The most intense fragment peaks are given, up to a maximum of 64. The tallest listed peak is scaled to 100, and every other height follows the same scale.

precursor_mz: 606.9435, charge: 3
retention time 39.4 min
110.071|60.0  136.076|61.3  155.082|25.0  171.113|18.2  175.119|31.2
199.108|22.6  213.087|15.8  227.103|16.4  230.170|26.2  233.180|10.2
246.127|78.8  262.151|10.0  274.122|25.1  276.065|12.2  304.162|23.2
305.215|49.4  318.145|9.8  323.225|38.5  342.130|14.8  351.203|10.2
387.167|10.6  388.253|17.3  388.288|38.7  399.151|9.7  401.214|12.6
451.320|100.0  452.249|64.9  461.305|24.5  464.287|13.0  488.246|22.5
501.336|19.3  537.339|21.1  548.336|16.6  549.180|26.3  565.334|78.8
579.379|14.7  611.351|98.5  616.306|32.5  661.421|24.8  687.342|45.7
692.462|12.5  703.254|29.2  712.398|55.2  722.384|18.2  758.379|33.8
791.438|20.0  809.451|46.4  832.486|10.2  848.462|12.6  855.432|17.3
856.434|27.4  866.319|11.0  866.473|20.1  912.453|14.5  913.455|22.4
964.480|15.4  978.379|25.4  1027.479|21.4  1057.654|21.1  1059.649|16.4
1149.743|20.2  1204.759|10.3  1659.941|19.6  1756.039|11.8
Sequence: C[+57.0215]IC[+57.0215]DPGYSGPTC[+57.0215]K[+304.2071]
Reliability: high
Chemical formula: C69[13C]7H120N18[15N]2O25S3; Calculated monoisotopic mass: 1817.8071 Da; Precursor error: +0.9 ppm; Explained intensity: 36%; Cleavages seen: 9 of 12; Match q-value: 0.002; Protein: Reelin (Reln, P58751); Taxon: Rattus norvegicus
What each peak is:
y1 451.320
y2 611.351
y3 712.398
y4 809.451
y5 866.473
b2 274.122
b4 549.180
b6 703.254
b7 866.319
y4-H2O 791.438
y5-H2O 848.462
a2 246.127
PGY internal 318.145
imm(Y) 136.076
tag ion 305.215

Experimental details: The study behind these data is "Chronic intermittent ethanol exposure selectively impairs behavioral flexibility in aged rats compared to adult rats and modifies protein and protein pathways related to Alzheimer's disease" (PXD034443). In terms of species, the sample is from Rattus norvegicus. The digestion used trypsin. The instrument was Q Exactive HF.